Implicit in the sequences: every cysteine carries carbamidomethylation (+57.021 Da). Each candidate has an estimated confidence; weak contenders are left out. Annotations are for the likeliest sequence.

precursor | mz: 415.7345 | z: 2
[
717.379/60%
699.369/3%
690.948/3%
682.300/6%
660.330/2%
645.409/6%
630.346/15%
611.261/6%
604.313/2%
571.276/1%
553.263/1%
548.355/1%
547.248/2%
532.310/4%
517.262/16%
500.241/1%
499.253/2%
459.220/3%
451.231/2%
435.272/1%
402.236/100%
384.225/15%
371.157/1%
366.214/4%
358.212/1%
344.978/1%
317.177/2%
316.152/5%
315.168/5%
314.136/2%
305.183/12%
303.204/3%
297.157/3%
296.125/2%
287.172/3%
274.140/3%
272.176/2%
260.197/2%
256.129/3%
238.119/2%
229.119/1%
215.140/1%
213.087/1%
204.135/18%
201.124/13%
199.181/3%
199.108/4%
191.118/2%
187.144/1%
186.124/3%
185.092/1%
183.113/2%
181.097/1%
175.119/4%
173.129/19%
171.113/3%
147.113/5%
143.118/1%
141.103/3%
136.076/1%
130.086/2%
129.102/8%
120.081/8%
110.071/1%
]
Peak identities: 402.24 -> y4, 717.38 -> y7, 173.13 -> a2, 204.14 -> y2, 517.26 -> y5, 384.23 -> y4-H2O, 630.35 -> y6, 201.12 -> b2, 305.18 -> y3, 129.10 -> y1-H2O, 316.15 -> SLD internal, 147.11 -> y1, 199.11 -> PT internal, 256.13 -> PTG internal, 171.11 -> PT-CO internal, 186.12 -> y2-H2O, 287.17 -> y3-H2O, 699.37 -> y7-H2O, 314.14 -> DPT internal, 238.12 -> PTG-H2O internal, 183.11 -> b2-H2O, 499.25 -> y5-H2O, 130.09 -> y1-NH3, 296.13 -> DPT-H2O internal, 229.12 -> LD internal, 181.10 -> PT-H2O internal, 371.16 -> DPTG internal, 213.09 -> DP internal, 185.09 -> DP-CO internal
First choice: ISLDPTGK - very strong
Modified residues: none | Molecular formula: C36H63N9O13 | Monoisotopic mass: 829.4545 Da | Precursor mass error: -0.1 ppm | Bonds covered: 7 of 7 | Observed mass: 829.454 Da

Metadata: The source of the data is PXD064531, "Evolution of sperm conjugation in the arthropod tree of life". Conditions of this sample: organism: Cuerna striata; material: spermatostyles (pooled from several males); extract: SDS-PAGE gel slice, in-gel tryptic digest; fraction: gel slice 2. Digested with trypsin. Spectra from Orbitrap Fusion Lumos.